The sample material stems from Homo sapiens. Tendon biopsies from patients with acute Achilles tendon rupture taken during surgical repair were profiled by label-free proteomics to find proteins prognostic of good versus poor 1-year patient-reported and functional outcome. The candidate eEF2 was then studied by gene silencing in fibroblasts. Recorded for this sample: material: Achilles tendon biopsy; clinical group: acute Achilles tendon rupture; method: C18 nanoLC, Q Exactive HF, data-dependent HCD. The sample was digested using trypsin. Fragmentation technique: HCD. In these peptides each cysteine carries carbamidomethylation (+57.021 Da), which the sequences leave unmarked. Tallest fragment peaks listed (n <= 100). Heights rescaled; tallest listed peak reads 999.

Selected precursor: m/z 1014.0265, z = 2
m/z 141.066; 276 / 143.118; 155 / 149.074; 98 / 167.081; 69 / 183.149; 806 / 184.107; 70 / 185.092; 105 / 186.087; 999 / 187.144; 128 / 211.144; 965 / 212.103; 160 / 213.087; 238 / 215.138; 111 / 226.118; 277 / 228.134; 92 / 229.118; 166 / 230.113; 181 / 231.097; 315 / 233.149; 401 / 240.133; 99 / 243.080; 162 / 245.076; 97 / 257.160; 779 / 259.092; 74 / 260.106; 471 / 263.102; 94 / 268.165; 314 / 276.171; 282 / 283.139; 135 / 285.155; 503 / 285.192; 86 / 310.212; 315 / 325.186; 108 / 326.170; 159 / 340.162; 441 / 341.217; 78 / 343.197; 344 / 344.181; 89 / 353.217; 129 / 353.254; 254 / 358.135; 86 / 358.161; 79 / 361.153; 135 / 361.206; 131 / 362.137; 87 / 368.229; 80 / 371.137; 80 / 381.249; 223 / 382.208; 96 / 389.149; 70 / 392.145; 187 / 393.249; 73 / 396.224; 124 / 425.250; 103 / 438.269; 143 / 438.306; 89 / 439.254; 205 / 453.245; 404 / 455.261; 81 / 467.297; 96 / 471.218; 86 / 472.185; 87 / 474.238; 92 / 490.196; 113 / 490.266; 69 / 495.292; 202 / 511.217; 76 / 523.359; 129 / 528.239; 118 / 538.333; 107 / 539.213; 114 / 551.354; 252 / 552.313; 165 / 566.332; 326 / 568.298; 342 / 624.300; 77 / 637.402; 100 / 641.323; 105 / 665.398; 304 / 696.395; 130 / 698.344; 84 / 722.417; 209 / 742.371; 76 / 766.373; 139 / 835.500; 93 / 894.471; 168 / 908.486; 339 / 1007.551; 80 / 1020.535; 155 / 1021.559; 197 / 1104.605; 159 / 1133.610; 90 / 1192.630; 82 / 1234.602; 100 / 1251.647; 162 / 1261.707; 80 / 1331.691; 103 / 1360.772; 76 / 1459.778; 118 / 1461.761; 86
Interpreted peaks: {"233.149": "y2", "361.206": "y3", "186.087": "b3", "285.155": "b4", "382.208": "b5", "495.292": "b6", "552.313": "b7", "665.398": "b8", "722.417": "b9", "835.500": "b10", "1192.630": "b14", "215.138": "y2-H2O", "343.197": "y3-H2O", "344.181": "y3-NH3", "474.238": "y4-H2O", "257.160": "a4", "467.297": "a6", "637.402": "a8", "228.134": "int(GAV)", "268.165": "int(AVP)", "310.212": "int(VPI)", "325.186": "int(GAVP)", "341.217": "int(IGIG)", "358.135": "int(GNAD)", "361.153": "int(MQT)", "362.137": "int(TEM)", "371.137": "int(EMQ-H2O)", "381.249": "int(AVPI)", "389.149": "int(EMQ)", "438.269": "int(PIGIG)", "490.196": "int(TEMQ)", "551.354": "int(PIGIGI)"}
Potential peptides:
1) GGAVPIGIGIGNADITEMQTI	confident
Formula: C87H147N23O30S; Mass error: -1.0 ppm; Share of listed intensity explained: 37%; Cleavages seen: 11 of 20; Protein match: Collagen alpha-3(VI) chain (COL6A3, P12111); Residues: 1158-1178; Termini: one end was not made by the enzyme; Order not shown by the fragments: G1-A3, G11-D14, I15-M18, T20-I21